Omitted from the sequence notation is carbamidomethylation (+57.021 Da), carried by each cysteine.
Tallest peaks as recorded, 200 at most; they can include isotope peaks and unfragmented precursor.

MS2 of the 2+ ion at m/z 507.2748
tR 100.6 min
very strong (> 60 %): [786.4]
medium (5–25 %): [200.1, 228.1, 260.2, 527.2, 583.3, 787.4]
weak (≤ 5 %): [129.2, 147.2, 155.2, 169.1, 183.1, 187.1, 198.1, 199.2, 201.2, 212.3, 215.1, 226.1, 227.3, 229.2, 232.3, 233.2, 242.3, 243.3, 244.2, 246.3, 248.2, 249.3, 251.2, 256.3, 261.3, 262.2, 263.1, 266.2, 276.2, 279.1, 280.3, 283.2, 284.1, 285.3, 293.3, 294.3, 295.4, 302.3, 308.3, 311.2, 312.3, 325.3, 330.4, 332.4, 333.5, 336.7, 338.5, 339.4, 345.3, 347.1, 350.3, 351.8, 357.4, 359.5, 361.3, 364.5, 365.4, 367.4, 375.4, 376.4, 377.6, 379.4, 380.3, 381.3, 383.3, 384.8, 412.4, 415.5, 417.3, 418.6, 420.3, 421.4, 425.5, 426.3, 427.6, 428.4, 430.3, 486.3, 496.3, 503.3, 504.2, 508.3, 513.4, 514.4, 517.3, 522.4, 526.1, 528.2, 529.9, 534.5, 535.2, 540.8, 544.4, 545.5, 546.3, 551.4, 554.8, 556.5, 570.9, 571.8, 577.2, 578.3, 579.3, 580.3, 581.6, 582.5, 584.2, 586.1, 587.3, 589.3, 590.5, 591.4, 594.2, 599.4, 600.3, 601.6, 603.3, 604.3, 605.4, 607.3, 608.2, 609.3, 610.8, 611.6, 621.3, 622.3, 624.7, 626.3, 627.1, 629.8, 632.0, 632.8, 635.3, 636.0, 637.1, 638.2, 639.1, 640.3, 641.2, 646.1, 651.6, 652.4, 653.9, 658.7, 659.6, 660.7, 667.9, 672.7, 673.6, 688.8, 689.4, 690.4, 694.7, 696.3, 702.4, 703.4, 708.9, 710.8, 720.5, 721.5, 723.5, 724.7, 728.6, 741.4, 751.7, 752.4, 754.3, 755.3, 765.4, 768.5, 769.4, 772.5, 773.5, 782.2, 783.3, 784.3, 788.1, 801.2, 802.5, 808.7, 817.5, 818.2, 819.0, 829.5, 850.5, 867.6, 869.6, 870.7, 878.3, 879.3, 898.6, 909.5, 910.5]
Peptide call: NLPWQDLK, probability 99%
PTMs: none | Molecular formula: C47H72N12O13 | Explained intensity: 57% | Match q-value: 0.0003 | From protein: UDP-N-acetylmuramoylalanine--D-glutamate ligase (murD, A0A1Z3NDP4) | Residues: 347-354 | Organism: Bdellovibrio bacteriovorus
Fragment assignments: 786.4 is y6, 787.4 is y6 isotope, 200.1 is a2, 228.1 is b2, 260.2 is y2, 689.4 is y5, 690.4 is y5 isotope

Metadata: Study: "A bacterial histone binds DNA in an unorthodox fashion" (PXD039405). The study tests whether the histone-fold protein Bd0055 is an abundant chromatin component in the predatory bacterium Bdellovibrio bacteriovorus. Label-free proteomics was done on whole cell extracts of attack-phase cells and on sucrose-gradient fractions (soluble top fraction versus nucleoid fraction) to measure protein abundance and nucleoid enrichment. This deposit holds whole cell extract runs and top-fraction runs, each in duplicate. Conditions of this sample: organism: Bdellovibrio bacteriovorus; material: cells; extract: sucrose gradient top fraction (soluble cytosolic proteins); method: LTQ Orbitrap Velos, CID, 120 min stepped gradient. Proteolysis was carried out with trypsin. The spectra were recorded with CID fragmentation. The fragment scans are low resolution (about ±0.5 m/z).